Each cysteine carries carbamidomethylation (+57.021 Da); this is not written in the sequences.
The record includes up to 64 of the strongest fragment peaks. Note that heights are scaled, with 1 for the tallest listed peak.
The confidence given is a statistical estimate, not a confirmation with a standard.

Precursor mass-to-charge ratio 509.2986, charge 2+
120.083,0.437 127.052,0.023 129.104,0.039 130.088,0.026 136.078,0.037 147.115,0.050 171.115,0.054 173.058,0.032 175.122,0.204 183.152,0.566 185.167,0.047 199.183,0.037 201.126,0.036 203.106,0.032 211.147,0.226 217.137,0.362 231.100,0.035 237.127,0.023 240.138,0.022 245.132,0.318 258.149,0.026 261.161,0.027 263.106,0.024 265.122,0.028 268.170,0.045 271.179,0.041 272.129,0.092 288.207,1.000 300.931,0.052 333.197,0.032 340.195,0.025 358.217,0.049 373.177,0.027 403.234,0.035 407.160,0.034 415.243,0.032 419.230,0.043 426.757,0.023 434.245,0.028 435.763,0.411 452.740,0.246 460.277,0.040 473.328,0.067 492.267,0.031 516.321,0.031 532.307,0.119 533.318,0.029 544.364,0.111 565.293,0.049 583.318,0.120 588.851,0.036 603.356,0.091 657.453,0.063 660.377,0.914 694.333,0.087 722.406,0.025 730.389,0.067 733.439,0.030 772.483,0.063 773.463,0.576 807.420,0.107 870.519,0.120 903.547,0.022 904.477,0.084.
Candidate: FPIGSIDIR
Posterior probability: 0.99
Alternative assignments: none
Chemical formula: C47H76N12O13
Calculated monoisotopic mass: 1016.5655 Da
Precursor error: +16.9 ppm
Cleavages seen: 8 of 8
Taxon: Brochothrix thermosphacta
Observed mass: 1016.583 Da
Order taken from the database: none
Peak assignments: y1 = 175.122 | y2 = 288.207 | y3 = 403.234 | y4 = 516.321 | y5 = 603.356 | y6 = 660.377 | y7 = 773.463 | y8 = 870.519 | y8++ = 435.763 | b2 = 245.132 | b3 = 358.217 | b4 = 415.243 | b7 = 730.389 | y2-NH3 = 271.179 | y8-H2O++ = 426.757 | a2 = 217.137 | internal IG = 171.115 | internal PI-CO = 183.152 | internal SI = 201.126 | internal PI = 211.147 | internal IGS-H2O = 240.138 | internal IGS = 258.149 | internal PIG = 268.170 | internal GSID = 373.177 | internal PIGSID = 583.318 | imm(F) = 120.083

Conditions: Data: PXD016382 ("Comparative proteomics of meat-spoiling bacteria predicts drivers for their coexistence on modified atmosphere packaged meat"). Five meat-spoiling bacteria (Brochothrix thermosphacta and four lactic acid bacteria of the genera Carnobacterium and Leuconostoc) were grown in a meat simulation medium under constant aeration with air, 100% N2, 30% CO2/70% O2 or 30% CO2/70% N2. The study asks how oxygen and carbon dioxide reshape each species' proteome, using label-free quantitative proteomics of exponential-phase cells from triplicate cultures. Cells lysed in 8 M urea by bead beating, reduced (DTT), alkylated (chloroacetamide), trypsin digested, desalted; nanoLC C18 50 min gradient on Q Exactive HF-X, DDA, HCD, positive mode, label-free quantification. The digesting enzyme was trypsin. The measurements used Q Exactive HF-X as the mass spectrometer and HCD for fragmentation.